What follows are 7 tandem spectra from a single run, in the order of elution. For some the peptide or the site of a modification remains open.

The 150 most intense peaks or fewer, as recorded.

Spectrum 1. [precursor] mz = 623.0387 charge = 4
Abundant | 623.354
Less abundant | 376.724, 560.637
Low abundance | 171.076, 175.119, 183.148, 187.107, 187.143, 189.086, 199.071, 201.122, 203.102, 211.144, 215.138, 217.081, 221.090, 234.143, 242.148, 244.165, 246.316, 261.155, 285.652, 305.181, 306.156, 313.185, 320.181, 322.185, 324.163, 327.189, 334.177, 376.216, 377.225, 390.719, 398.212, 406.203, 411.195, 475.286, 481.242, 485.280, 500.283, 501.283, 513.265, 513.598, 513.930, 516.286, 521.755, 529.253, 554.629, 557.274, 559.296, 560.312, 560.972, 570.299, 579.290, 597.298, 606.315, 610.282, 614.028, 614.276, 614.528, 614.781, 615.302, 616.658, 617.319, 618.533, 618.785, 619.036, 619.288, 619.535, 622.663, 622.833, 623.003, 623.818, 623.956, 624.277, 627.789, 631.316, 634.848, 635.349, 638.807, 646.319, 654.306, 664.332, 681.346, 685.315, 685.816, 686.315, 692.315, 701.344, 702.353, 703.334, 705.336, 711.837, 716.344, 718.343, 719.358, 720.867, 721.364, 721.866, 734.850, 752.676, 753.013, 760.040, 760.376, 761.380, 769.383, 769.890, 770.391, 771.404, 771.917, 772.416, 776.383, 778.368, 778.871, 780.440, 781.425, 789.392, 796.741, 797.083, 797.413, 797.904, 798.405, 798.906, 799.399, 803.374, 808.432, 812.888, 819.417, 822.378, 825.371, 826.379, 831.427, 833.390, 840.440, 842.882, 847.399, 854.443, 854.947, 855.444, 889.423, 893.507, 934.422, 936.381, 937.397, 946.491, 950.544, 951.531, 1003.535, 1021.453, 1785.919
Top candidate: TTQWHRPSLM(+15.99)DVSSESDNNIR
ID confidence: fairly high
Calculated monoisotopic mass: 2488.1401 Da; Precursor error: -5.8 ppm; Explained intensity: 13%; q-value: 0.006; Protein: E3 ubiquitin-protein ligase NEDD4-like (NEDD4L, Q96PU5); Order not shown by the fragments: Q3-H5, R6-D11, N18-I20
Matched peaks: [(175.12, "y1"), (203.10, "b2"), (516.29, "y4"), (618.53, "parent-H2O++++"), (618.79, "parent-NH3++++"), (619.04, "parent-NH3++++ M+1"), (619.29, "parent-NH3++++ M+2"), (619.54, "parent-NH3++++ M+3"), (631.32, "y5"), (654.31, "b5"), (685.32, "b11++"), (685.82, "b11++ M+1"), (686.32, "b11++ M+2"), (718.34, "y6"), (734.85, "b12++"), (778.37, "b13++"), (778.87, "b13++ M+1"), (812.89, "b14-H2O++"), (847.40, "y7"), (934.42, "y8"), (1021.45, "y9")]
Probable co-eluting peptide: VGERQPLLGPPESMREHVVAASK (4+, m/z 622.58): y2 234.14, y3 305.18, y4 376.22, y5 475.29, b5 570.30, b9 950.54

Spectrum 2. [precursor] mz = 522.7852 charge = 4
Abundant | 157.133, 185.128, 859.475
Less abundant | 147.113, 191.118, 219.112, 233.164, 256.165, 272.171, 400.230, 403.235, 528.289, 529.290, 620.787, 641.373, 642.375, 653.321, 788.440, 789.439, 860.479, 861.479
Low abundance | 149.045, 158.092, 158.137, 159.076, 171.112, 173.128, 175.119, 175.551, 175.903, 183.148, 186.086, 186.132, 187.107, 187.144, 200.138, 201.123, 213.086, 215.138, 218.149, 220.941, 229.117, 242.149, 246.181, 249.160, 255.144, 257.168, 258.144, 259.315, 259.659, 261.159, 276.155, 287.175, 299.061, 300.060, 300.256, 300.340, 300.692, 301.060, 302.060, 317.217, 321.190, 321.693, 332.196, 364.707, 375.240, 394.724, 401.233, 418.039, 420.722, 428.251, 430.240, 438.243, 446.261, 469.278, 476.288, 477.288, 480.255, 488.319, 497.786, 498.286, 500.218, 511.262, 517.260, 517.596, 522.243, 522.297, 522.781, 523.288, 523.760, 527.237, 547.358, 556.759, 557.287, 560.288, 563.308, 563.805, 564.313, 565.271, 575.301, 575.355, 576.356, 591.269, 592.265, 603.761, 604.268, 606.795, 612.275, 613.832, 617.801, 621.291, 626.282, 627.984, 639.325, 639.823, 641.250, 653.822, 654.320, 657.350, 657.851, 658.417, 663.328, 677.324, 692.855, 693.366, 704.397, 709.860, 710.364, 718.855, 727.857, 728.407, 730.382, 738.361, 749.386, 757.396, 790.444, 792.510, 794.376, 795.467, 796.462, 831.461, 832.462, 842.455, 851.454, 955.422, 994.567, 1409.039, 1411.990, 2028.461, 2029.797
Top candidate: KIYAVEASTMAQHAEVLVK
ID confidence: fairly high
Calculated monoisotopic mass: 2087.1085 Da; Precursor error: +1.5 ppm; Explained intensity: 10%; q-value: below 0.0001; Protein: Histone-arginine methyltransferase CARM1 (CARM1, Q86X55); Order not shown by the fragments: K1-A4, A11-Q12, A14-L17
Matched peaks: [(147.11, "y1"), (246.18, "y2"), (332.20, "y9+++"), (476.29, "b4"), (477.29, "b4 M+1"), (497.79, "y9++"), (498.29, "y9++ M+1"), (522.78, "parent++++"), (547.36, "a5"), (563.31, "y10++"), (563.81, "y10++ M+1"), (575.36, "b5"), (576.36, "b5 M+1"), (613.83, "y11++"), (657.35, "y12++"), (657.85, "y12++ M+1"), (658.42, "y6"), (692.86, "y13++"), (704.40, "b6"), (757.40, "y14++"), (795.47, "y7"), (994.57, "y9")]
Probable co-eluting peptide: AIAFLQQPR (2+, m/z 522.30): y1 175.12, b2 185.13, b3 256.17, y2 272.17, y3 400.23, b4 403.24, y4 528.29, y5 641.37, y6 788.44, y7 859.48

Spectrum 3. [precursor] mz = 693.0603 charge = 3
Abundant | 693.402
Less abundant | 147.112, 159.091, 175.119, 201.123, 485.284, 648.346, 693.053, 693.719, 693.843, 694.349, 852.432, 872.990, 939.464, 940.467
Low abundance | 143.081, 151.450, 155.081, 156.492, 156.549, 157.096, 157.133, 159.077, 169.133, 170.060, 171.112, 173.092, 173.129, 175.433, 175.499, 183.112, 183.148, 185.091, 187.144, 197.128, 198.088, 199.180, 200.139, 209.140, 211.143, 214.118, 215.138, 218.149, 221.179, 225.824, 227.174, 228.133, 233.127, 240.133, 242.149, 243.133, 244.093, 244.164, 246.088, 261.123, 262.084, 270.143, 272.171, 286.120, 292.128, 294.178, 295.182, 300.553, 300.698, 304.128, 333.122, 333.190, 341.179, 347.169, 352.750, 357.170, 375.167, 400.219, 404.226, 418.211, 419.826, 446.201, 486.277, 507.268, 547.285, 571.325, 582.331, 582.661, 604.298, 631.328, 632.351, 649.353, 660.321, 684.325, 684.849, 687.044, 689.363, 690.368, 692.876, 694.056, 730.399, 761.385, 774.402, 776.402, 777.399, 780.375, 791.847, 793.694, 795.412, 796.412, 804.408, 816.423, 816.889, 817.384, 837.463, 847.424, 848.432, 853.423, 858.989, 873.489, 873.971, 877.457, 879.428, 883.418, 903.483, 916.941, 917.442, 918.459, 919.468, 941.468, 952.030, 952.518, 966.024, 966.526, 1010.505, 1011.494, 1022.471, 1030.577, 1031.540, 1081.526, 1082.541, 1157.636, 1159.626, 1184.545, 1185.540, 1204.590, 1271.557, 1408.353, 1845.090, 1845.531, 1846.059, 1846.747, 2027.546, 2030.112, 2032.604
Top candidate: (+42.01)-AARVLIIGSGGREHTLAWK
ID confidence: low
Matched peaks: [(147.11, "y1"), (157.10, "a2"), (159.09, "immonium W"), (185.09, "b2"), (333.19, "y2"), (404.23, "y3"), (693.05, "parent+++"), (730.40, "b14++"), (872.99, "b17++"), (873.49, "b17++ M+1"), (966.02, "b18++"), (966.53, "b18++ M+1")]

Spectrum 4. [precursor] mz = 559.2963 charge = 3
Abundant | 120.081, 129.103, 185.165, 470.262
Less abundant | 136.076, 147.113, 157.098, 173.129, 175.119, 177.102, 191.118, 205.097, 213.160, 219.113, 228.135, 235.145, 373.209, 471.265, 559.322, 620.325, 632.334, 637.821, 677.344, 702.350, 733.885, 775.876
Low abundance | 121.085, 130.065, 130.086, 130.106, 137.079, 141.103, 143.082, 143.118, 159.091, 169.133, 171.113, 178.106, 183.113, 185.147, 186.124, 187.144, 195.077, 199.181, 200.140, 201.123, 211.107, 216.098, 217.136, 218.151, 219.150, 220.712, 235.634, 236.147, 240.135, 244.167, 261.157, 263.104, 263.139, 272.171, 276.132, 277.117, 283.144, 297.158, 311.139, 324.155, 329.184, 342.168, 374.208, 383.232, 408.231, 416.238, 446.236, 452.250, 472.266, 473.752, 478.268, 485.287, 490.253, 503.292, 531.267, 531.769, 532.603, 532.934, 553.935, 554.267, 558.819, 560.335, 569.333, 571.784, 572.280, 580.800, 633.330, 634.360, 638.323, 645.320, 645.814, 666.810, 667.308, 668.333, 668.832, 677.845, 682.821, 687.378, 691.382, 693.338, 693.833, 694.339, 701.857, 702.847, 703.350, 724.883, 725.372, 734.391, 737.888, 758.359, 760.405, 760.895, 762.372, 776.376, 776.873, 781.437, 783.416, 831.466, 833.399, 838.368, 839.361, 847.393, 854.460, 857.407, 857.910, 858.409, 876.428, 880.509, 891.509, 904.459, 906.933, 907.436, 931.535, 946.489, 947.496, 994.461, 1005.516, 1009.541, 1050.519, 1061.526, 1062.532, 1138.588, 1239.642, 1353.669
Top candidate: GVFDEKGNFLVPPEK
ID confidence: high
Calculated monoisotopic mass: 1674.8617 Da; Precursor error: +3.2 ppm; Explained intensity: 29%; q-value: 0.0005; Protein: Phytanoyl-CoA dioxygenase domain-containing protein 1 (PHYHD1, Q5SRE7); Order not shown by the fragments: G1-V2, F3-N8, P13-E14
Matched peaks: [(120.08, "immonium F"), (121.09, "immonium F M+1"), (129.10, "a2"), (130.09, "y1-NH3"), (130.11, "a2 M+1"), (147.11, "y1"), (157.10, "b2"), (235.63, "y4++"), (324.16, "int. PPE"), (373.21, "y3"), (374.21, "y3 M+1"), (452.25, "y4-H2O"), (470.26, "y4"), (471.27, "y4 M+1"), (472.27, "y4 M+2"), (554.27, "b10++"), (569.33, "y5"), (760.41, "y13++"), (847.39, "b8"), (994.46, "b9")]

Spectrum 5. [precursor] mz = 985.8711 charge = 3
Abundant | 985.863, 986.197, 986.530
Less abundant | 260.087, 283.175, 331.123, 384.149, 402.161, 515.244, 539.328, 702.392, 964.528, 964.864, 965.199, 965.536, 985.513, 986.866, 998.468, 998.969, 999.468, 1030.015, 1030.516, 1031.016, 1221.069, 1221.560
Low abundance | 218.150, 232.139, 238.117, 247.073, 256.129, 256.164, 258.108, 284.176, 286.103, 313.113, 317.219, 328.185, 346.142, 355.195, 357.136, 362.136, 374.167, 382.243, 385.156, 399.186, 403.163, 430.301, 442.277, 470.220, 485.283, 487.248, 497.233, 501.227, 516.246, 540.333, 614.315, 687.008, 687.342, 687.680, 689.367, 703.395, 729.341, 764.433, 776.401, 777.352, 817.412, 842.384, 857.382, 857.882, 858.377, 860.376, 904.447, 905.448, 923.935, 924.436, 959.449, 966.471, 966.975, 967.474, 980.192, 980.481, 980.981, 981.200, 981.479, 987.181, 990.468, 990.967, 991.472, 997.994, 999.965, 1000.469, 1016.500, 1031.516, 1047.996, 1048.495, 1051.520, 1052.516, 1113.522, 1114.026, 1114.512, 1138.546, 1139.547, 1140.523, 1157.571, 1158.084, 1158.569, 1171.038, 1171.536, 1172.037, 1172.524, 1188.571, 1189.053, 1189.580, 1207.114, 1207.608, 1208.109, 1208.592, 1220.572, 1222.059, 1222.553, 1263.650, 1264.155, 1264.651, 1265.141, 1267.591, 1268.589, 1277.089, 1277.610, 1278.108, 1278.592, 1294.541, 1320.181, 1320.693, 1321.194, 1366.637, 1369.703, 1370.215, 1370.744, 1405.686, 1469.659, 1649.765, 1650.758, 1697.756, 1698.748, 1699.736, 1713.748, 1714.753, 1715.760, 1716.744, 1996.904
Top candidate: RAFSEADM(+15.99)ERPLQELGLVPSAVLIVAK
ID confidence: fairly high
Calculated monoisotopic mass: 2954.5899 Da; Precursor error: +0.5 ppm; Explained intensity: 35%; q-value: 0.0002; Protein: UBX domain-containing protein 1 (UBXN1, Q04323); Order not shown by the fragments: R1-D7, M8-G16, P19-A21, A26-K27
Matched peaks: [(218.15, "y2"), (317.22, "y3"), (430.30, "y4"), (777.35, "b7"), (923.94, "b16++"), (924.44, "b16++ M+1"), (980.19, "parent-NH3+++"), (980.48, "b17++"), (980.98, "b17++ M+1"), (981.48, "b17++ M+2"), (985.86, "parent+++"), (986.20, "parent+++ M+1"), (986.53, "parent+++ M+2"), (986.87, "parent+++ M+3"), (1030.02, "b18++"), (1030.52, "b18++ M+1"), (1031.02, "b18++ M+2"), (1031.52, "b18++ M+3"), (1157.57, "b21++"), (1207.11, "b22++"), (1207.61, "b22++ M+1"), (1208.11, "b22++ M+2"), (1263.65, "b23++"), (1264.16, "b23++ M+1"), (1264.65, "b23++ M+2"), (1320.18, "b24++"), (1320.69, "b24++ M+1"), (1321.19, "b24++ M+2")]
Probable co-eluting peptide: SGDAAIVDMVPGKPM(+15.99)CVESFSDYPPLGR (3+, m/z 985.46): y2 232.14, b3 260.09, b4 331.12, b5 402.16, y4 442.28, b6 515.24, y5 539.33, b7 614.32, y6 702.39, b8 729.34, b9 860.38, y8 904.45, b10 959.45, y9 1051.52, b12 1113.52, y10 1138.55, y11 1267.59, y15 1713.75

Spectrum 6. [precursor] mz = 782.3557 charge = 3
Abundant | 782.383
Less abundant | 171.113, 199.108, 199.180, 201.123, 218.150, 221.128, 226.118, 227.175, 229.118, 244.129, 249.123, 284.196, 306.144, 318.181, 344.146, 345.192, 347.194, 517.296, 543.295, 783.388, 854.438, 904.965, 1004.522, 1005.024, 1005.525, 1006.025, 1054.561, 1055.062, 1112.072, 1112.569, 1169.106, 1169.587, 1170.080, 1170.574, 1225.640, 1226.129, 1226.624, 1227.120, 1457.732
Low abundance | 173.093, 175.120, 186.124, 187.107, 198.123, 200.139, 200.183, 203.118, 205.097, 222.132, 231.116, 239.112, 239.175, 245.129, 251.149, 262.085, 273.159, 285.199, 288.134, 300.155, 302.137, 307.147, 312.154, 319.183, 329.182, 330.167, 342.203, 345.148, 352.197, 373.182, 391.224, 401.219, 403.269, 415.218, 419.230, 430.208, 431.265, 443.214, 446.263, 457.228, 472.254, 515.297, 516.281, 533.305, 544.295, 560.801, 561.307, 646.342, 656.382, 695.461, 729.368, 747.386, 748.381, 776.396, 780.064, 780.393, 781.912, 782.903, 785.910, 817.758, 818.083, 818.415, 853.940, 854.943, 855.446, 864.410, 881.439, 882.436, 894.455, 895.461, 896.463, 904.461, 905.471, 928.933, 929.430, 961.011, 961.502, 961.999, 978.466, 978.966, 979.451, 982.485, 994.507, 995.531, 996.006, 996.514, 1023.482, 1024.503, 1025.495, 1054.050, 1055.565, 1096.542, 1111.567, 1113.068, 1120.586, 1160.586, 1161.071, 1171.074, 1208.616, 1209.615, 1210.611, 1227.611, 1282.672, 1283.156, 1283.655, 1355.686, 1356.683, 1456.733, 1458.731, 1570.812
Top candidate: M(+15.99)NQVEDEVFEEFCREIGVR
ID confidence: low
Matched peaks: [(175.12, "y1"), (262.09, "b2"), (864.41, "y14++"), (928.93, "y15++"), (929.43, "y15++ M+1"), (961.50, "y8-H2O"), (978.47, "y16++"), (978.97, "y16++ M+1")]
Probable co-eluting peptide: AATFGLILDDVSLTHLTFGKEFTEAVEAK (4+, m/z 781.66): y2 218.15, b3 244.13, y3 347.19, y4 446.26, y5 517.30, b6 561.31, y6 646.34, y7 747.39, y8 894.46, y11 1208.62, y12 1355.69, y13 1456.73

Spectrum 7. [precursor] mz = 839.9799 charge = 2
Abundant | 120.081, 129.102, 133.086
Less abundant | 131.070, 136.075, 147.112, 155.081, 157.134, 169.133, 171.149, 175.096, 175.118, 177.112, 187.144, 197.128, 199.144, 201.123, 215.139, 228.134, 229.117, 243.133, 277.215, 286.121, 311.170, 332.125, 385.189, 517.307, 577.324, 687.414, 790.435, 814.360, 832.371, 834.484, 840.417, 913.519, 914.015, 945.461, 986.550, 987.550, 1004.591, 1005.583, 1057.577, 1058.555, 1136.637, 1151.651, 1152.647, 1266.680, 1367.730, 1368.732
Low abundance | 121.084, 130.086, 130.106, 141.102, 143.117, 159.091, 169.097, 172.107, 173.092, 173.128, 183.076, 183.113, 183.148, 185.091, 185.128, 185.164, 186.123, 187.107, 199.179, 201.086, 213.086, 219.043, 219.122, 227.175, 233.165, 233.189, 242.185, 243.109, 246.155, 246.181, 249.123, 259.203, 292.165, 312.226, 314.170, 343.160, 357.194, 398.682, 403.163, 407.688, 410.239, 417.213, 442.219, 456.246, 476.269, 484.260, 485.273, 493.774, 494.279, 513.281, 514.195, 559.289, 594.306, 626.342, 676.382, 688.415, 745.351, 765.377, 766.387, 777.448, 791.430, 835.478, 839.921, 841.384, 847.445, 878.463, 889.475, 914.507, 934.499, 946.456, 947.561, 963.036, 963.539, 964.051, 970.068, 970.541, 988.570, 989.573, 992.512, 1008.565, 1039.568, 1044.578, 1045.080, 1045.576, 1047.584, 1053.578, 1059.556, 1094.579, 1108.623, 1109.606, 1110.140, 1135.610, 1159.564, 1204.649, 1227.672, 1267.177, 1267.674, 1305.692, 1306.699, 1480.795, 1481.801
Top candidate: VVITDFGLFGISGVVR
ID confidence: high
Calculated monoisotopic mass: 1677.9454 Da; Precursor error: -0.1 ppm; Explained intensity: 24%; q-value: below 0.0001; Protein: Kinase suppressor of Ras 1 (KSR1, Q8IVT5); Order not shown by the fragments: G10-I11, S12-V15
Matched peaks: [(120.08, "immonium F"), (121.08, "immonium F M+1"), (171.15, "a2"), (175.12, "y1"), (199.14, "b2"), (312.23, "b3"), (517.31, "y5"), (687.41, "y7"), (688.42, "y7 M+1"), (790.44, "y15++"), (834.48, "y8"), (947.56, "y9"), (1004.59, "y10"), (1151.65, "y11"), (1152.65, "y11 M+1"), (1266.68, "y12"), (1267.67, "y12 M+1"), (1367.73, "y13"), (1368.73, "y13 M+1"), (1480.80, "y14"), (1481.80, "y14 M+1")]

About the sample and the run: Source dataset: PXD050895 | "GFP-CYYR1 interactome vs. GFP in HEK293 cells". The specimen is from Homo sapiens. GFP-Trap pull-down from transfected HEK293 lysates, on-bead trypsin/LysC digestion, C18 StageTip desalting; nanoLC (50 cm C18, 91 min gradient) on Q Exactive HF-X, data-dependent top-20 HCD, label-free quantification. Sample details: strain: HEK293; material: cell lysate; extract: GFP-Trap affinity pull-down. Proteins were proteolysed with trypsin. The peptide ions were fragmented by HCD; the mass spectrometer was Q Exactive HF-X.